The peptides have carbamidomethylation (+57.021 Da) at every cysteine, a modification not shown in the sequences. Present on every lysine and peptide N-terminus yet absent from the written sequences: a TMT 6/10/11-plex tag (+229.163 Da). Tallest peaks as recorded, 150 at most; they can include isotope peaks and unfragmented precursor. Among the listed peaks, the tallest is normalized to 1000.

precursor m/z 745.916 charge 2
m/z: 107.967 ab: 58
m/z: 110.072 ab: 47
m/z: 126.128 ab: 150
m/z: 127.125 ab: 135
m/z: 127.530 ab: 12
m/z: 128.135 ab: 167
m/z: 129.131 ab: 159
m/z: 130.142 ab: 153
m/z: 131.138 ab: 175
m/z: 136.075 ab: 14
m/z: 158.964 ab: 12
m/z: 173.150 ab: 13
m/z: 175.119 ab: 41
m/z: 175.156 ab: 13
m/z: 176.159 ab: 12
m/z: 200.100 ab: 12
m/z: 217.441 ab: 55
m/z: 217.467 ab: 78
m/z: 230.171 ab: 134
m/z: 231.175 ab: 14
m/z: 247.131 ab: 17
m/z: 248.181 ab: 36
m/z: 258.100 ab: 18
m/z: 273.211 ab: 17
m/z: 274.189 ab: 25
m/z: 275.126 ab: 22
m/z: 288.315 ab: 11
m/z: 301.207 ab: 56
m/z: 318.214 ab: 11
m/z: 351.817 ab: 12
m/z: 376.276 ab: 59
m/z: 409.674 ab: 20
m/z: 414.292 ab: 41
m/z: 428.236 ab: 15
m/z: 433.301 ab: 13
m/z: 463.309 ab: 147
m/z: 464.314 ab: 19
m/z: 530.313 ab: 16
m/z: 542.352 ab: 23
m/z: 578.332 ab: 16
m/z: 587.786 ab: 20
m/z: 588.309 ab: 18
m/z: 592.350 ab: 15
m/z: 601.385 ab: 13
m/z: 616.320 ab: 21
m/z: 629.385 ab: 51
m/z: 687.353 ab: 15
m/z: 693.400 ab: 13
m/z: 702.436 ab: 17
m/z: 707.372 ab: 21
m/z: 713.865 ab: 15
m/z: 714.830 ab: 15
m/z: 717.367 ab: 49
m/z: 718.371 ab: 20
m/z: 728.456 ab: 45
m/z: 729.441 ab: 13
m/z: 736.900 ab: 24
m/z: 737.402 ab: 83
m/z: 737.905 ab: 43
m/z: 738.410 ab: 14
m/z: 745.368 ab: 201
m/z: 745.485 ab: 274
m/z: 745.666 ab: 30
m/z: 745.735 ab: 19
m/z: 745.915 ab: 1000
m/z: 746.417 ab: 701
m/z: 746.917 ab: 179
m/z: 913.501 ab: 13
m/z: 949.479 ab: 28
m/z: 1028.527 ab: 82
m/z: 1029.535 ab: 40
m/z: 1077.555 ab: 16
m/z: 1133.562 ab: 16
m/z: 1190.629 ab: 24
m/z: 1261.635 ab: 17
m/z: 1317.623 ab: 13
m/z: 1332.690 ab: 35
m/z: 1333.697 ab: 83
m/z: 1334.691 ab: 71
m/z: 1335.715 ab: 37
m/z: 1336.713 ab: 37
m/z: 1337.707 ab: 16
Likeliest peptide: ALQNQEDSK
Assignment confidence: confident, 99%
Other possibilities: none close
Intensity explained: 68%
Cleavages seen: 7 of 8
Protein match: G-patch domain and KOW motifs-containing protein (Gpkow, G3V8Z3)
Protein's organism: Rattus norvegicus
Precursor neutral mass: 1489.817 Da
Stretches of unproven order: N4-Q5
Fragment ions:
376.276: y1
463.309: y2
578.332: y3
707.372: y4
949.479: y6
1077.555: y7
1190.629: y8
301.207: b1
414.292: b2
542.352: b3
913.501: b6
1028.527: b7
273.211: a1
736.900: prec-H2O++
737.402: prec-NH3++
745.915: prec++
230.171: cleaved tag
126.128: reporter ion
127.125: reporter ion
128.135: reporter ion
129.131: reporter ion
130.142: reporter ion
131.138: reporter ion
231.175: cleaved tag iso1
464.314: y2 iso1
737.905: prec-NH3++ iso1
738.410: prec-NH3++ iso2
746.417: prec++ iso1
746.917: prec++ iso2
1029.535: b7 iso1

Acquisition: The sample under study is from Rattus norvegicus. Digestion of the proteins employed trypsin. Measured on Q Exactive HF (HCD).